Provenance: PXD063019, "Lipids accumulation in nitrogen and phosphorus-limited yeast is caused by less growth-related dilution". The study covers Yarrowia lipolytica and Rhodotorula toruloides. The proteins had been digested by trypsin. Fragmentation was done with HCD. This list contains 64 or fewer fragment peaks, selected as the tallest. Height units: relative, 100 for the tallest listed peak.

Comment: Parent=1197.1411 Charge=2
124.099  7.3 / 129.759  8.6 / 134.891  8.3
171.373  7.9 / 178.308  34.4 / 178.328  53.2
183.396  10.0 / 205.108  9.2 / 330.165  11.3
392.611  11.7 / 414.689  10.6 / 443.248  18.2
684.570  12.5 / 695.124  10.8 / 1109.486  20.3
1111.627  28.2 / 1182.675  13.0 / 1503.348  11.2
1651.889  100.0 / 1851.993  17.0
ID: ETVIVAEPETAAAPAAVAVVEEVK
Confidence: good, 90%
Competing matches: nothing close
Elemental formula: C106H177N25O37; Mass error: -2.5 ppm; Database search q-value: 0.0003; From protein: BY PROTMAP: gi|472585966|gb|EMS23508.1| GYF domain containing protein [Rhodosporidium toruloides NP11] gi|647395636|emb|CDR37217.1| RHTO0S02e12134g1_1 [Rhodosporidium toruloides] (FGENESH: predicted gene_5.163, A0A0K3CDT5); Species: Rhodotorula toruloides; Observed mass: 2392.268 Da; Residues whose order the peaks leave open: E1-V3, A6-E7, P8-A12, P14-K24
Explained peaks: {"1111.627": "y11", "1182.675": "y12", "1651.889": "y17", "1851.993": "y19", "330.165": "b3", "443.248": "b4"}